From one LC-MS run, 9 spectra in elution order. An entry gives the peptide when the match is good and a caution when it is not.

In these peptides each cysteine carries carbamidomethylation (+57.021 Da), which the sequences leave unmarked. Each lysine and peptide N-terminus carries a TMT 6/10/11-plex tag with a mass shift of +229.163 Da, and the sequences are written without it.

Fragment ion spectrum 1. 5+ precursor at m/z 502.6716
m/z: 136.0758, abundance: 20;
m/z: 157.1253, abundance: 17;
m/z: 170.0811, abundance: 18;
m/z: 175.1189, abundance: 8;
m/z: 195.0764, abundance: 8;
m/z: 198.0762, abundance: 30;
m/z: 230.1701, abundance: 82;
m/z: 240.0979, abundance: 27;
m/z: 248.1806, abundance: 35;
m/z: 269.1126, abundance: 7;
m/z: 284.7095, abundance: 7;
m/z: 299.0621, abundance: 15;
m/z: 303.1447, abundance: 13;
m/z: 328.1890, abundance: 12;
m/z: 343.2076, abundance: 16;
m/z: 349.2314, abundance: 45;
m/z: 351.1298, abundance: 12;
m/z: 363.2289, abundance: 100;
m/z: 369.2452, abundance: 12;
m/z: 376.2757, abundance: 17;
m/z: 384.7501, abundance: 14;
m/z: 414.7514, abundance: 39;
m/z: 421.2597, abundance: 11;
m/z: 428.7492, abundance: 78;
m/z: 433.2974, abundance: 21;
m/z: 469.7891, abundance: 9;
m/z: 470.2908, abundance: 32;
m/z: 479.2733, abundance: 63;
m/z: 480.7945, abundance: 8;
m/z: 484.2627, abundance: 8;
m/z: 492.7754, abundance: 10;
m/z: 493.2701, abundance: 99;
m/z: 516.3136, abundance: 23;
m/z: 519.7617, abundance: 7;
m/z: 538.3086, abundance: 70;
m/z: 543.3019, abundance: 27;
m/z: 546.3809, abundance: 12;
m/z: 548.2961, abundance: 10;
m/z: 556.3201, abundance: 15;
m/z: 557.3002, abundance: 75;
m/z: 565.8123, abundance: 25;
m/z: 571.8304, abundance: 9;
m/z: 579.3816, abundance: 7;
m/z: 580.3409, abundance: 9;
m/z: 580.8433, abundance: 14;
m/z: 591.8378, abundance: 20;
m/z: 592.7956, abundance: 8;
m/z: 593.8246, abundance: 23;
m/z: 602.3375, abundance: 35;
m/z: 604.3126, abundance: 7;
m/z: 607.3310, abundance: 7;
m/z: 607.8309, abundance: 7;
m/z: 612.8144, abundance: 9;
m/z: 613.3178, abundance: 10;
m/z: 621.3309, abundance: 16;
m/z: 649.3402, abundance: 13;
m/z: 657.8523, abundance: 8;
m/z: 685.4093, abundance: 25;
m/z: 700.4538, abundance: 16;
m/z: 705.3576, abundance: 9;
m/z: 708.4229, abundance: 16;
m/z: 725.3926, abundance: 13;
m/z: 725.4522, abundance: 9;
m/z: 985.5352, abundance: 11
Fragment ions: 376.2757 [y1+] | 725.4522 [b4+] | 363.2289 [b4++] | 428.7492 [b5++] | 985.5352 [b6+] | 493.2701 [b6++] | 557.3002 [b7++] | 621.3309 [b8++] | 685.4093 [y4-CH4SO+] | 579.3816 [b3-NH3+] | 708.4229 [b4-NH3+] | 484.2627 [b6-H2O++] | 548.2961 [b7-H2O++] | 612.8144 [b8-NH3++] | 136.0758 [immonium Y] | 230.1701 [cleaved tag] | 613.3178 [b8-NH3++ isotope]
Peptide: RPLEMEQQQAYRPEM(+15.99)K picked at isotope +1 55%; else RPLEMEQQQAYRP(+15.99)EMK picked at isotope +1 5%; else another sequence or form 40%
The fragments leave the site open.

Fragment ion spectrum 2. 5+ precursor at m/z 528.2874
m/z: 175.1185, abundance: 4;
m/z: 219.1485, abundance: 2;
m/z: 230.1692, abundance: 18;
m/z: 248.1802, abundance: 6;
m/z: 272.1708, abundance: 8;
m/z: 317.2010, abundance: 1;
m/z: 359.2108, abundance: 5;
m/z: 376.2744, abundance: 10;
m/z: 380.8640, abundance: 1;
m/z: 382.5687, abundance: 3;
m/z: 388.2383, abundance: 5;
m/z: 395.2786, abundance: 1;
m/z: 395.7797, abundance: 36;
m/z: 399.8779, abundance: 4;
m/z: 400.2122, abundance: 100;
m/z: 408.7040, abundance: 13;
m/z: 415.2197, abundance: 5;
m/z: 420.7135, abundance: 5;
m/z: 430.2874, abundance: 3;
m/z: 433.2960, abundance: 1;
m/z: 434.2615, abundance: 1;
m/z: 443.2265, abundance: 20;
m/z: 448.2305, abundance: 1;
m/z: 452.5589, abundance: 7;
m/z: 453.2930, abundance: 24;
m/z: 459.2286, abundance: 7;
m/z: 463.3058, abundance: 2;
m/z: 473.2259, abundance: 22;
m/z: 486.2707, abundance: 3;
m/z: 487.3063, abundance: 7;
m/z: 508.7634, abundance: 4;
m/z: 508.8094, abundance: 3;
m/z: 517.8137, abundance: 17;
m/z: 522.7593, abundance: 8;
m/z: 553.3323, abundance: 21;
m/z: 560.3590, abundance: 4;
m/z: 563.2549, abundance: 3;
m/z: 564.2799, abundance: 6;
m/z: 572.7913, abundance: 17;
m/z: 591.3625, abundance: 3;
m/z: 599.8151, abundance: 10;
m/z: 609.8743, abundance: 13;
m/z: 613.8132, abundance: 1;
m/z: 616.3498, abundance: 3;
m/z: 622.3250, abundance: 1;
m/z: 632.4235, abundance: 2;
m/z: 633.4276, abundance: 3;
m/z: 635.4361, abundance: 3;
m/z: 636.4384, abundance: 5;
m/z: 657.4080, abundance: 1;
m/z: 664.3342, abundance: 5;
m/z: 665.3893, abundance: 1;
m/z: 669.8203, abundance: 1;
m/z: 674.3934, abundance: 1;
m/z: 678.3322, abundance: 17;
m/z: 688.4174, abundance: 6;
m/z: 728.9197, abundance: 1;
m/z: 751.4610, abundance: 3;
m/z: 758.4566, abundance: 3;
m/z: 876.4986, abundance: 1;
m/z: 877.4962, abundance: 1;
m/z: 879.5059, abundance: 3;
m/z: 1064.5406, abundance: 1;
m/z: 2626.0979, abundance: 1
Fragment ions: 376.2744 [y1+] | 395.7797 [y3++] | 453.2930 [y4++] | 517.8137 [y5++] | 553.3323 [y6++] | 609.8743 [y7++] | 674.3934 [y8++] | 359.2108 [b1+] | 408.7040 [b5++] | 473.2259 [b6++] | 522.7593 [b7++] | 508.8094 [y5-H2O++] | 665.3893 [y8-H2O++] | 230.1692 [cleaved tag]
Peptide: EERGDEVM(+15.99)VELAEN(+0.98)GKK 98%

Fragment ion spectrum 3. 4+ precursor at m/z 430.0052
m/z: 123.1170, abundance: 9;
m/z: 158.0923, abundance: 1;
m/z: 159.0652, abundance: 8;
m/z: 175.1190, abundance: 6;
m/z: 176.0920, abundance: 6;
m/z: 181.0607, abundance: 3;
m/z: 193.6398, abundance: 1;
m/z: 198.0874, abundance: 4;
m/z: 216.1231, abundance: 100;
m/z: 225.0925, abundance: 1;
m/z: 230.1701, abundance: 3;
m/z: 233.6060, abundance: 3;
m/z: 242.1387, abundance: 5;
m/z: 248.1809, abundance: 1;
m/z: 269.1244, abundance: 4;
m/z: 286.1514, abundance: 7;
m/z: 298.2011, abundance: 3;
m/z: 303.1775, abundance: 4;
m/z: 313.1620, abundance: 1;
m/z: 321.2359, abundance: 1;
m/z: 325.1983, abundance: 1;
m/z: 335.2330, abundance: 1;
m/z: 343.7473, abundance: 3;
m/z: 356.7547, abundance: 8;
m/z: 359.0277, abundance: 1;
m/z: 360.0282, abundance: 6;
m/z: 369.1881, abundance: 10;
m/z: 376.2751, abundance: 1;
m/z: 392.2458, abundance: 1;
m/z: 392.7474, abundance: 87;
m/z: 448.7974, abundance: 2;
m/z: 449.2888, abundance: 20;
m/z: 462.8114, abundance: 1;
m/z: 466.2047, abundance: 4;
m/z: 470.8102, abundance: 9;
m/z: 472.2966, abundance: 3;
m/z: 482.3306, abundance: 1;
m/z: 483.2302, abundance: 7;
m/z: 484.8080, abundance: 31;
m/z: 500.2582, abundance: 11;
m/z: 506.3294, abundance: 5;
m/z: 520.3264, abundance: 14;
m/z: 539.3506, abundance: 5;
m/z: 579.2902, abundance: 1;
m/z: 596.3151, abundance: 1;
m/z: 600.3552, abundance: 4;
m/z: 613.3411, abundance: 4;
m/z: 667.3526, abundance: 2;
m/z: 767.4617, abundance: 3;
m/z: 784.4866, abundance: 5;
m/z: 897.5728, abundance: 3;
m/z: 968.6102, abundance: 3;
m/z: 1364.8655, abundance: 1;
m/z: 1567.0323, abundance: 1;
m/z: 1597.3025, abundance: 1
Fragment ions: 175.1190 [y1+] | 303.1775 [y2+] | 193.6398 [b1++] | 335.2330 [b4++] | 784.4866 [b5+] | 392.7474 [b5++] | 897.5728 [b6+] | 449.2888 [b6++] | 968.6102 [b7+] | 484.8080 [b7++] | 520.3264 [b8++] | 158.0923 [y1-NH3+] | 286.1514 [y2-NH3+] | 500.2582 [y4-CH4SO+] | 613.3411 [y5-CH4SO+] | 482.3306 [b2-NH3+] | 539.3506 [b3-NH3+] | 767.4617 [b5-NH3+] | 230.1701 [cleaved tag]
Peptide: RIGLDLAALNM(+15.99)QR picked at isotope +1 90%

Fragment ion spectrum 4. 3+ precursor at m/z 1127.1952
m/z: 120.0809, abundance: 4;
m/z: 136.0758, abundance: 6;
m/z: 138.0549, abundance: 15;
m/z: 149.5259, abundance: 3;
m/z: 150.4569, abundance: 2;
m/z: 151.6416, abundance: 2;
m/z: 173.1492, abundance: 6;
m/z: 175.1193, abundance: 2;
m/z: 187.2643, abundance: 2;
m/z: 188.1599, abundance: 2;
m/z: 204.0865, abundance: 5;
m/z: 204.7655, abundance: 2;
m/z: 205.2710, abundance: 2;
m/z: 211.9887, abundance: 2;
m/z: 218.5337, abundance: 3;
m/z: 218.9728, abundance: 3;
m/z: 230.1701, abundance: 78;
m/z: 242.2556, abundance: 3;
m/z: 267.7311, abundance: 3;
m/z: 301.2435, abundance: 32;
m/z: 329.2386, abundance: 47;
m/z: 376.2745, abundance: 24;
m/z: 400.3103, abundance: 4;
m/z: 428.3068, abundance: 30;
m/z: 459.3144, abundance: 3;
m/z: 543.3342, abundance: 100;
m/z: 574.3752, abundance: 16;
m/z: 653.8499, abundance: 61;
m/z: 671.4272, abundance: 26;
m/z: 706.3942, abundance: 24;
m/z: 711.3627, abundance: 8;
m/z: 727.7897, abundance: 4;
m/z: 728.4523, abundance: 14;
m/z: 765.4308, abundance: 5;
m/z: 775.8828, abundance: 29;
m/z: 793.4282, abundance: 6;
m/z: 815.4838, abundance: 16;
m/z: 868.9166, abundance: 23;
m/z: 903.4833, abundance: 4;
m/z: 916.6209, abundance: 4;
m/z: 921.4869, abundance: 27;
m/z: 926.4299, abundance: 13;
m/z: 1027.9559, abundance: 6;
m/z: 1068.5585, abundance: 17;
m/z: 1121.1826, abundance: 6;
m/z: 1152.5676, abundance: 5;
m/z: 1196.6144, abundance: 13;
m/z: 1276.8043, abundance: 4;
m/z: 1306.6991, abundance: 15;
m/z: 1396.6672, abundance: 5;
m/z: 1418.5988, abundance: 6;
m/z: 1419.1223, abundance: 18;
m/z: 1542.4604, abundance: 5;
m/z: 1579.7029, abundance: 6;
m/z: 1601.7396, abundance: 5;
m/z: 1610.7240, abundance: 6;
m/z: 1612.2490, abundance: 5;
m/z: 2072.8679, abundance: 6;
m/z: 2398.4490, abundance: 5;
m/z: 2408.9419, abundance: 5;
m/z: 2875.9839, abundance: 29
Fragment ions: 376.2745 [y1+] | 574.3752 [y3+] | 671.4272 [y4+] | 728.4523 [y5+] | 815.4838 [y6+] | 1306.6991 [y10+] | 653.8499 [y10++] | 711.3627 [y11++] | 775.8828 [y12++] | 868.9166 [y14++] | 926.4299 [y15++] | 329.2386 [b1+] | 428.3068 [b2+] | 543.3342 [b3+] | 706.3942 [b4+] | 793.4282 [b5+] | 921.4869 [b6+] | 1068.5585 [b7+] | 1196.6144 [b8+] | 2072.8679 [b16+] | 459.3144 [y2-H2O+] | 903.4833 [b6-H2O+] | 301.2435 [a1+] | 400.3103 [a2+] | 765.4308 [a5+] | 1121.1826 [prec-NH3+++] | 120.0809 [immonium F] | 136.0758 [immonium Y] | 230.1701 [cleaved tag]
Peptide: VVDYSQFQESDDADEDYGRDSGPPTK picked at isotope +1 99%

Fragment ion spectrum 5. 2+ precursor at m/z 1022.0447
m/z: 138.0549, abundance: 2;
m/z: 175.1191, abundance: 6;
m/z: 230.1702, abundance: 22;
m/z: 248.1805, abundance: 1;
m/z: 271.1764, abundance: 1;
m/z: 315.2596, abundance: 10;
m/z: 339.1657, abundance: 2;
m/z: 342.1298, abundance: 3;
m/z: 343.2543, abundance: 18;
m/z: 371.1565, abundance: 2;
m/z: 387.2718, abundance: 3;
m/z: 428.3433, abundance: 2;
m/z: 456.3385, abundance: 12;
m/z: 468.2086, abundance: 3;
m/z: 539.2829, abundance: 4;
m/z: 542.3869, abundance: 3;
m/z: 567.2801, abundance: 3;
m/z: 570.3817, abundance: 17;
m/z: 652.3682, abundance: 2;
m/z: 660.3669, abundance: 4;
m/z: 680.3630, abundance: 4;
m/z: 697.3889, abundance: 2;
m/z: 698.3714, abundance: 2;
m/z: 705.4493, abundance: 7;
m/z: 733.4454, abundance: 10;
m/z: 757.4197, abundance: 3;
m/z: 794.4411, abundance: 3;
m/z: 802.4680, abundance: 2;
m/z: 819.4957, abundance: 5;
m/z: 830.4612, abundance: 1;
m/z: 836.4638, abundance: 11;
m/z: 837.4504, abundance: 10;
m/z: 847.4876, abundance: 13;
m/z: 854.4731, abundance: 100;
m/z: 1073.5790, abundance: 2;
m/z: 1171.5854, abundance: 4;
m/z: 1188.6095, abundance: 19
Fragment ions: 175.1191 [y1+] | 387.2718 [y3+] | 660.3669 [y6+] | 757.4197 [y7+] | 854.4731 [y8+] | 343.2543 [b1+] | 456.3385 [b2+] | 570.3817 [b3+] | 733.4454 [b4+] | 847.4876 [b5+] | 1073.5790 [b7+] | 1188.6095 [b8+] | 271.1764 [y2-NH3+] | 836.4638 [y8-H2O+] | 837.4504 [y8-NH3+] | 830.4612 [b5-NH3+] | 1171.5854 [b8-NH3+] | 315.2596 [a1+] | 428.3433 [a2+] | 542.3869 [a3+] | 705.4493 [a4+] | 819.4957 [a5+] | 339.1657 [PPGS internal] | 342.1298 [PED internal] | 371.1565 [PGSE internal] | 468.2086 [PPGSE internal] | 567.2801 [PPGSEV internal] | 230.1702 [cleaved tag]
Peptide: LLNYNPEDPPGSEVLR picked at isotope +1 99%

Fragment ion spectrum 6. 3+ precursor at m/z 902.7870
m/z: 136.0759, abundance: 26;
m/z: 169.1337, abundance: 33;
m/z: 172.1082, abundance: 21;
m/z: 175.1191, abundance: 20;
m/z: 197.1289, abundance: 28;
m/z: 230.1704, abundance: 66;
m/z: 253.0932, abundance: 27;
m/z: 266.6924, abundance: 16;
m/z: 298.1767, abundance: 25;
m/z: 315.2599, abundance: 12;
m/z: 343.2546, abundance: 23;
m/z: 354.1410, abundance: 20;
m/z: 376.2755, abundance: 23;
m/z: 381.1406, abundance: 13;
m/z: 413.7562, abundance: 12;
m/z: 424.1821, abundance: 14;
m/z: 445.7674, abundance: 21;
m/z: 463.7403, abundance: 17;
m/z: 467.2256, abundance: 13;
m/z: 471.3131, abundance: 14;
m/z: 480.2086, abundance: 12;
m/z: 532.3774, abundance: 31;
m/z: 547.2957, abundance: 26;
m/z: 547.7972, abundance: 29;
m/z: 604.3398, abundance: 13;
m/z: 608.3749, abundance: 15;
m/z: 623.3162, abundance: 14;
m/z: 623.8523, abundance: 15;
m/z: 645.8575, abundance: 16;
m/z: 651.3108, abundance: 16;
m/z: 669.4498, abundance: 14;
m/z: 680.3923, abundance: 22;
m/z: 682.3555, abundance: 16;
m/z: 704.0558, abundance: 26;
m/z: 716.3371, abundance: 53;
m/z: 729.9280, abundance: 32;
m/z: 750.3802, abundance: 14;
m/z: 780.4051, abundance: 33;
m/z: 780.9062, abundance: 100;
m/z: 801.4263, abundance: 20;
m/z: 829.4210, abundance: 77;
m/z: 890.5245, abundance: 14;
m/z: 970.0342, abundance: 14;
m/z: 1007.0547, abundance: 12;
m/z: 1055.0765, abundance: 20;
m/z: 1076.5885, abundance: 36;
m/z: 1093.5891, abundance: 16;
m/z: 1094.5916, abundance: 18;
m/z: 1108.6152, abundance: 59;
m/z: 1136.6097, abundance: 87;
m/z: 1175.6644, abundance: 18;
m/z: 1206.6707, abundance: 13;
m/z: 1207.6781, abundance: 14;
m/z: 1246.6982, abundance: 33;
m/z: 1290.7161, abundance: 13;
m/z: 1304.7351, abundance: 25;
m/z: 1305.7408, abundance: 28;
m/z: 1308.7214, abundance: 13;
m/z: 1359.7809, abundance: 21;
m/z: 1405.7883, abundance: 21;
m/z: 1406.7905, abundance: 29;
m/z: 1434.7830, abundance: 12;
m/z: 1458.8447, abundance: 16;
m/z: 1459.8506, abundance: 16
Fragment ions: 175.1191 [y1+] | 413.7562 [y6++] | 343.2546 [b1+] | 669.4498 [b5+] | 315.2599 [a1+] | 136.0759 [immonium Y] | 230.1704 [cleaved tag]
Peptide: IVGIGYNGMPNGCSDDVLPWRR picked at isotope +1 50%; else another sequence or form 50%

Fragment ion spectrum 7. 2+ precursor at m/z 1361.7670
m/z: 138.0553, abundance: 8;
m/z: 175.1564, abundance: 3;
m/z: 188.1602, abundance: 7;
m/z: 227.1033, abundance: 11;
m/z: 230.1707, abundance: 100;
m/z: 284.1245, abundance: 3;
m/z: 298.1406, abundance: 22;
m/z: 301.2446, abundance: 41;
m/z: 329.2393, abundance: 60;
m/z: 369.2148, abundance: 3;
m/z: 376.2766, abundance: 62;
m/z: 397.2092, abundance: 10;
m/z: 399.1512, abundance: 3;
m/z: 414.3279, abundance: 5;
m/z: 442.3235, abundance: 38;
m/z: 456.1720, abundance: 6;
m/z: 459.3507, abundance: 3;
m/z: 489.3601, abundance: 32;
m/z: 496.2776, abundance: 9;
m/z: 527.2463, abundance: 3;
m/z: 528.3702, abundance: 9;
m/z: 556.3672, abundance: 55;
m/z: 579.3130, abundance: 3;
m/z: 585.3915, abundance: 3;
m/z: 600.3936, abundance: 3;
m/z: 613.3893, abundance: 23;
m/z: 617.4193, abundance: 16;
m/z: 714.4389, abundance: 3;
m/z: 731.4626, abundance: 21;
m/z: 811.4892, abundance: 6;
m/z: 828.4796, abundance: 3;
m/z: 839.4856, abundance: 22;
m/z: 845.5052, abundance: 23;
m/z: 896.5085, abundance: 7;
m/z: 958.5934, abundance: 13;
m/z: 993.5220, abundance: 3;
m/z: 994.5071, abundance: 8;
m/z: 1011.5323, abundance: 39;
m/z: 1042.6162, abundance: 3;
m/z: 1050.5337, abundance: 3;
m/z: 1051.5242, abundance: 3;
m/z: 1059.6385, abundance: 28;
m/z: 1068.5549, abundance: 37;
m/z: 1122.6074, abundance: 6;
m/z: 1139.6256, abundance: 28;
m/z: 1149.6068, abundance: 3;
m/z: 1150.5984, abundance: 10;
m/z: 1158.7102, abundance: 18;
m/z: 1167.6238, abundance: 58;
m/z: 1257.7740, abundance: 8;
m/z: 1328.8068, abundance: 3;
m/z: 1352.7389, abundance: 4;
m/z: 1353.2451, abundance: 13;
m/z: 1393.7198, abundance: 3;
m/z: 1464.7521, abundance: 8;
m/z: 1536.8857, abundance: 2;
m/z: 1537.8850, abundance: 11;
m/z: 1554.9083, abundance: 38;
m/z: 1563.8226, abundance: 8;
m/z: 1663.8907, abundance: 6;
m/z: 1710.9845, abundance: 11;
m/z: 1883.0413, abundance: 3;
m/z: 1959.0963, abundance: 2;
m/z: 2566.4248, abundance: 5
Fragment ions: 376.2766 [y1+] | 489.3601 [y2+] | 617.4193 [y3+] | 731.4626 [y4+] | 845.5052 [y5+] | 958.5934 [y6+] | 1059.6385 [y7+] | 1158.7102 [y8+] | 1257.7740 [y9+] | 1328.8068 [y10+] | 1554.9083 [y12+] | 1710.9845 [y14+] | 1883.0413 [y16+] | 329.2393 [b1+] | 442.3235 [b2+] | 556.3672 [b3+] | 613.3893 [b4+] | 839.4856 [b6+] | 896.5085 [b7+] | 1011.5323 [b8+] | 1068.5549 [b9+] | 1167.6238 [b10+] | 1393.7198 [b12+] | 1464.7521 [b13+] | 1563.8226 [b14+] | 600.3936 [y3-NH3+] | 714.4389 [y4-NH3+] | 828.4796 [y5-NH3+] | 1042.6162 [y7-NH3+] | 1536.8857 [y12-H2O+] | 1537.8850 [y12-NH3+] | 993.5220 [b8-H2O+] | 994.5071 [b8-NH3+] | 1051.5242 [b9-NH3+] | 1149.6068 [b10-H2O+] | 1150.5984 [b10-NH3+] | 301.2446 [a1+] | 414.3279 [a2+] | 528.3702 [a3+] | 585.3915 [a4+] | 811.4892 [a6+] | 1139.6256 [a10+] | 227.1033 [PE internal] | 284.1245 [GPE internal] | 298.1406 [PEA internal] | 397.2092 [VPEA internal] | 399.1512 [PEGD internal] | 456.1720 [PEGDG internal] | 496.2776 [PEAVV internal] | 230.1707 [cleaved tag]
Peptide: VLNGPEGDGVPEAVVTLNNQIK picked at isotope +1 99%

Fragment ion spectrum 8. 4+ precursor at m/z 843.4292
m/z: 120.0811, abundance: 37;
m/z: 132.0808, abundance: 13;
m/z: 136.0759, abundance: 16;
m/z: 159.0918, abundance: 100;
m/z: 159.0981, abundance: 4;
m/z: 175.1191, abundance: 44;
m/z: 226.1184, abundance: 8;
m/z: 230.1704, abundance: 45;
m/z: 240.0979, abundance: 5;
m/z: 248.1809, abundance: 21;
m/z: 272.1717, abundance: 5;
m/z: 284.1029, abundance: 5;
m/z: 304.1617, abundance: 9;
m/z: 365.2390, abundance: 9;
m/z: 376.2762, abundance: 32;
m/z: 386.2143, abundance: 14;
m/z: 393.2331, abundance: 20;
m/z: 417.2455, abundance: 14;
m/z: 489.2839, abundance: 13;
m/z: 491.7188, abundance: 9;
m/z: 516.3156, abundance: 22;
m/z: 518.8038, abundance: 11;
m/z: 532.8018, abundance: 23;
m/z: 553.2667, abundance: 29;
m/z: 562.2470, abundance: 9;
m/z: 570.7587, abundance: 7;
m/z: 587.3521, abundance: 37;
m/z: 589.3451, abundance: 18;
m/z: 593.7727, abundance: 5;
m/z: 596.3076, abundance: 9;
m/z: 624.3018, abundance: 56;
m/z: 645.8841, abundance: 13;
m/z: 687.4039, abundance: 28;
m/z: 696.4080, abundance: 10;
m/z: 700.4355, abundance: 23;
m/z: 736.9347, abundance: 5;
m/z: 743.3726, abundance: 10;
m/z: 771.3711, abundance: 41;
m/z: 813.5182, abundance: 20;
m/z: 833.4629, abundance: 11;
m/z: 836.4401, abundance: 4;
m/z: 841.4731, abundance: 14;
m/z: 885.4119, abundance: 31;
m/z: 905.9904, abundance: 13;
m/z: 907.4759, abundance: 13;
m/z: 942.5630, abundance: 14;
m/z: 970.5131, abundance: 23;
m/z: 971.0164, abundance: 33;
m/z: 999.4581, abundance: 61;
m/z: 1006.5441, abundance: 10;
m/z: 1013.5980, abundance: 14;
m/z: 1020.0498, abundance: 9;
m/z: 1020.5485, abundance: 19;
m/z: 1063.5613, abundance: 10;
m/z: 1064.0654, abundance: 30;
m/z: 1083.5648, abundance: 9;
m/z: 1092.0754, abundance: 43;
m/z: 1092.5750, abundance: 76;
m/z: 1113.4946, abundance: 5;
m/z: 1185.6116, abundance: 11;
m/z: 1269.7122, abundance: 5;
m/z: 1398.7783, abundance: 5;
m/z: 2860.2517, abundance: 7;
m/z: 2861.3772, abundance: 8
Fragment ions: 175.1191 [y1+] | 304.1617 [y2+] | 417.2455 [y3+] | 516.3156 [y4+] | 587.3521 [y5+] | 700.4355 [y6+] | 813.5182 [y7+] | 942.5630 [y8+] | 1013.5980 [y9+] | 1269.7122 [y11+] | 841.4731 [y14++] | 905.9904 [y15++] | 970.5131 [y16++] | 1020.0498 [y17++] | 1063.5613 [y18++] | 1092.0754 [y19++] | 393.2331 [b1+] | 553.2667 [b2+] | 624.3018 [b3+] | 771.3711 [b4+] | 885.4119 [b5+] | 999.4581 [b6+] | 1083.5648 [y19-NH3++] | 365.2390 [a1+] | 596.3076 [a3+] | 743.3726 [a4+] | 120.0811 [immonium F] | 136.0759 [immonium Y] | 159.0918 [immonium W] | 230.1704 [cleaved tag] | 971.0164 [y16++ isotope] | 1020.5485 [y17++ isotope] | 1064.0654 [y18++ isotope] | 1092.5750 [y19++ isotope]
Peptide: YCAFNNWGSVEEQRQQQAELLAVIER picked at isotope +3 90%

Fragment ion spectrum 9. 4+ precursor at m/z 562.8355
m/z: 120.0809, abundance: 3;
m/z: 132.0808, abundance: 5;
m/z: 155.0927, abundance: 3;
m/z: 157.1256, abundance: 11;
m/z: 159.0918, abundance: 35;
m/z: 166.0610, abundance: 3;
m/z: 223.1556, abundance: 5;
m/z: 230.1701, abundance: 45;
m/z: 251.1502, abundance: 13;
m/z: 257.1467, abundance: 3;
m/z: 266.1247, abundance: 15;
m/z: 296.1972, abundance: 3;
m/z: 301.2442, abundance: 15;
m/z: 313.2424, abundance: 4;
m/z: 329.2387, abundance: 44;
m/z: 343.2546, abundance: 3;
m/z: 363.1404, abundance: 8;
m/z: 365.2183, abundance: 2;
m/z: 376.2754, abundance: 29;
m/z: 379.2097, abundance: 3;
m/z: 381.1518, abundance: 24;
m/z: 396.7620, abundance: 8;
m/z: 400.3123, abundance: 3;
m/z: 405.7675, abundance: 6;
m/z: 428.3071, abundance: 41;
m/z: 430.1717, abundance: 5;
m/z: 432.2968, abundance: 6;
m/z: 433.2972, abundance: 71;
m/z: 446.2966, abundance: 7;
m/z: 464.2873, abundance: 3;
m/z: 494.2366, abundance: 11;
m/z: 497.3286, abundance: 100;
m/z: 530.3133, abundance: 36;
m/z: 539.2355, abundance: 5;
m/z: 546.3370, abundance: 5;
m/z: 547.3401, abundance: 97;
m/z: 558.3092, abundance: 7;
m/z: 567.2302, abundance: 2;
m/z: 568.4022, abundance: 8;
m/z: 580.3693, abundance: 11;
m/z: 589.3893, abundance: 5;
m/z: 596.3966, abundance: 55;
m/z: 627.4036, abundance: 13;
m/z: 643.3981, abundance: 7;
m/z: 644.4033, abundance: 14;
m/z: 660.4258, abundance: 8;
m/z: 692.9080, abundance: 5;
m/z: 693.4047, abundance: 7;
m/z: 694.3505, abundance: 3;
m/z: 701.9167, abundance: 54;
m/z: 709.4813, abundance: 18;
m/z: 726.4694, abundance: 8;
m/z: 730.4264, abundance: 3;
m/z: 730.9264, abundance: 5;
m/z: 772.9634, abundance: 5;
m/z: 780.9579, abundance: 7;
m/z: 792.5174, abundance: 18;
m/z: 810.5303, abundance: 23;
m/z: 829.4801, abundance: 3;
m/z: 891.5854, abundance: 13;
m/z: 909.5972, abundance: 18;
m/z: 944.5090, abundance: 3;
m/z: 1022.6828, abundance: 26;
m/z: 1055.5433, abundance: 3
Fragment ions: 376.2754 [y1+] | 433.2972 [y2+] | 547.3401 [y3+] | 660.4258 [y4+] | 329.2387 [b1+] | 428.3071 [b2+] | 497.3286 [b3+] | 596.3966 [b4+] | 709.4813 [b5+] | 810.5303 [b6+] | 909.5972 [b7+] | 1022.6828 [b8+] | 580.3693 [b9++] | 644.4033 [b10++] | 701.9167 [b11++] | 530.3133 [y3-NH3+] | 643.3981 [y4-NH3+] | 829.4801 [y5-NH3+] | 944.5090 [y6-NH3+] | 792.5174 [b6-H2O+] | 891.5854 [b7-H2O+] | 692.9080 [b11-H2O++] | 693.4047 [b11-NH3++] | 301.2442 [a1+] | 400.3123 [a2+] | 568.4022 [a4+] | 223.1556 [LH-CO internal] | 251.1502 [LH internal] | 266.1247 [HQ internal] | 379.2097 [LHQ internal] | 381.1518 [HQD internal] | 430.1717 [QDW internal] | 494.2366 [LHQD internal] | 567.2302 [HQDW internal] | 159.0918 [immonium W] | 230.1701 [cleaved tag]
Peptide: VVS(-18.01)VLTVLHQDWLNGK 90%

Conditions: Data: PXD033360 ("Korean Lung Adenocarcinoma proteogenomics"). The origin of the sample is Homo sapiens. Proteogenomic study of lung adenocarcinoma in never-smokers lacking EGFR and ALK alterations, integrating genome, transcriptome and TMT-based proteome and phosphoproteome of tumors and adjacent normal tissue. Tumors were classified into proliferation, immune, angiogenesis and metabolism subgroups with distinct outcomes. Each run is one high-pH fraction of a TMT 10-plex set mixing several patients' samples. Recorded for this sample: material: lung tissue; clinical group: never-smoker lung adenocarcinoma without EGFR or ALK alteration; extract: tryptic peptides, high-pH reversed-phase fraction, global proteome; fraction: 16. The protease here was trypsin. The peptide ions were fragmented by HCD; the mass spectrometer was Q Exactive.